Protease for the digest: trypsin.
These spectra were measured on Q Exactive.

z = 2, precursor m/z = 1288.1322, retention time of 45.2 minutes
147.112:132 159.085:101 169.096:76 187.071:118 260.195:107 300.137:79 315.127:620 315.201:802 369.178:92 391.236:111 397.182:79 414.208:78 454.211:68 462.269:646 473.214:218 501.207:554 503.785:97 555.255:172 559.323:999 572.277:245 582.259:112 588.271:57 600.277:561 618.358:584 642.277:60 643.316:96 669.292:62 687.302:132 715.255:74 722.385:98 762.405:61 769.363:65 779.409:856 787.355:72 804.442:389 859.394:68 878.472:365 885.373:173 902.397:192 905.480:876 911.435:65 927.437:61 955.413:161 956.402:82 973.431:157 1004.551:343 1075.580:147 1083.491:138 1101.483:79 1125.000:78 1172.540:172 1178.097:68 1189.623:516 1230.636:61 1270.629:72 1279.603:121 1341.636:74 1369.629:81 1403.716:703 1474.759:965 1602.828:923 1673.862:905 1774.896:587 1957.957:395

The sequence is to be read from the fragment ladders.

A neutral mass of 2574.250 Da follows from the precursor at m/z 1288.1322 with charge 2+.

Take water plus a proton (19.018) as the start and read the y series from the C-terminus:
y1 147.112: +128.094 = K
y3 315.201: +168.089 = a gap, perhaps A + P
y4 462.269: +147.068 = F
y? 618.358: +156.089 = a gap, perhaps R, or G + V
y? 804.442: +186.084 = W
y? 905.480: +101.038 = T
y? 1004.551: +99.071 = V
y? 1075.580: +71.029 = A
y? 1189.623: +114.043 = N
y? 1403.716: +214.093 = a gap, perhaps D + V
y? 1474.759: +71.043 = A
y? 1602.828: +128.069 = Q
y? 1673.862: +71.034 = A
y? 1774.896: +101.034 = T
What remains between the final y ion and the whole peptide (MH+)? 800.36 = residues left unassigned

b ladder from the N-terminus, baseline proton = 1.007:
b? 187.071: +186.064 = a gap, perhaps W, or A + D, or E + G
b? 315.127: +128.056 = Q
b? 501.207: +186.080 = W
b? 600.277: +99.070 = V
b? 687.302: +87.025 = S
b? 902.397: +215.095 = a gap, perhaps N + T, or Q + S
b? 973.431: +71.034 = A
b? 1101.483: +128.052 = Q
b? 1172.540: +71.057 = A

Between the cleavages of b 687.302 and y 1774.896, by the precursor mass: 114.07 = N

These steps get as far as [gap 186.064]QWVSNTAQA[gap 214.093]NAVTW[gap 156.089]F[gap 168.089]K, leaving the gaps open.

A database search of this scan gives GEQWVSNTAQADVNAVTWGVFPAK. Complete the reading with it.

Gap 186.064 -> GE (186.064)
Gap 214.093 -> DV (214.095)
Gap 156.089 -> GV (156.090)
Gap 168.089 -> PA (168.090)
Whole peptide: calculated 2574.250 Da, measured 2574.250.

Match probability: 0.99
Fragment ions: y1 = 147.11, int(PA) = 169.10, b2 = 187.07, b3 = 315.13, y3 = 315.20, y4 = 462.27, a4 = 473.21, b4 = 501.21, a5 = 572.28, b5-H2O = 582.26, b5 = 600.28, y6 = 618.36, b6-H2O = 669.29, b6 = 687.30, y7 = 804.44, b8-NH3 = 885.37, b8 = 902.40, y8 = 905.48, b9-H2O = 955.41, b9-NH3 = 956.40, b9 = 973.43, y9 = 1004.55, y10 = 1075.58, b10-H2O = 1083.49, b10 = 1101.48, b11 = 1172.54, y11 = 1189.62, precursor-NH3++ = 1279.60, y13 = 1403.72, y14 = 1474.76, y15 = 1602.83, y16 = 1673.86, y17 = 1774.90, y19-H2O = 1957.96